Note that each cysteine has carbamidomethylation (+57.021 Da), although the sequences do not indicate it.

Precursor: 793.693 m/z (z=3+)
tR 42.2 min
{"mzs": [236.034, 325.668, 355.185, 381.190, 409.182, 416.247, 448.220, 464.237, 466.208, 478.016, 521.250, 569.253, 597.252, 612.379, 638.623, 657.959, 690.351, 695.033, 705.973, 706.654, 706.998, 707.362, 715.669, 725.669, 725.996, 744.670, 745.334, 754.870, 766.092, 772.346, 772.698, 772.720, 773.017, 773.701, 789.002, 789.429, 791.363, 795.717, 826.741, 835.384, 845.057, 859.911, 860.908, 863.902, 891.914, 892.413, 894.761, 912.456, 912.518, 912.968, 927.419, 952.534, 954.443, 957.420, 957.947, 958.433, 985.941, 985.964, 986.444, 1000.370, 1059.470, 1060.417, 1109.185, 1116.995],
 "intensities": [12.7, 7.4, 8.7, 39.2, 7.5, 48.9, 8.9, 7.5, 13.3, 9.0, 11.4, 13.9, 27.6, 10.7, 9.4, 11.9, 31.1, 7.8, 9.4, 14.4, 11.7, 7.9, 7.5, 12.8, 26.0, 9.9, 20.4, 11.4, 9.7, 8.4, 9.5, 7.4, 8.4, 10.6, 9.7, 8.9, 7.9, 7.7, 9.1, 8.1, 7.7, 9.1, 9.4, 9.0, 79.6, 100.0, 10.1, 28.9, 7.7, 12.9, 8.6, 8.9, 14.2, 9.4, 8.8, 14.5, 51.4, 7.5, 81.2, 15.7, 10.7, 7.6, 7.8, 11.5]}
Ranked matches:
1) FGGFGMGGCEPEHM(+15.99)GLSPVPATK - 90%
Modified residues: oxidation on M14 | Molecular formula: C103H155N27O32S3 | Calculated mass: 2378.0494 Da | Share of listed intensity explained: 57% | Bond coverage: 10 of 22 | Protein match: 3-ketoacyl-CoA thiolase (NEF87_001581, A0ABY6HP46)
Peak assignments: 416.247 = y4, 612.379 = y6, 690.351 = y13^2, 754.870 = y14^2, 891.914 = y17^2, 957.420 = y18^2, 985.941 = y19^2, 1059.470 = y20^2, 706.654 = y20^3, 744.670 = y22^3, 409.182 = b4, 466.208 = b5, 597.252 = b6, 1000.370 = b10, 1116.995 = b22^2, 859.911 = y17-CH4SO^2, 381.190 = a4, 569.253 = a6, 892.413 = y17^2 iso1, 986.444 = y19^2 iso1

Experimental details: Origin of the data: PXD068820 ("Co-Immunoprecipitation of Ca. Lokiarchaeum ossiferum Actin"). The material is from Candidatus Lokiarchaeum ossiferum. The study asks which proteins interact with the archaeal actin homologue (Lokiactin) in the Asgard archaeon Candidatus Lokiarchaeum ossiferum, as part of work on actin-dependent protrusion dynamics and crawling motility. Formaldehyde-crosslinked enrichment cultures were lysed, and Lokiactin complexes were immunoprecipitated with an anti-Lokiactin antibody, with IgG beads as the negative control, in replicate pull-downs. The sample: material: formaldehyde-crosslinked cell lysate; treatment: IgG beads (control); extract: immunoprecipitation, on-bead digest. Proteins were subjected to digestion with trypsin. Spectra from timsTOF HT.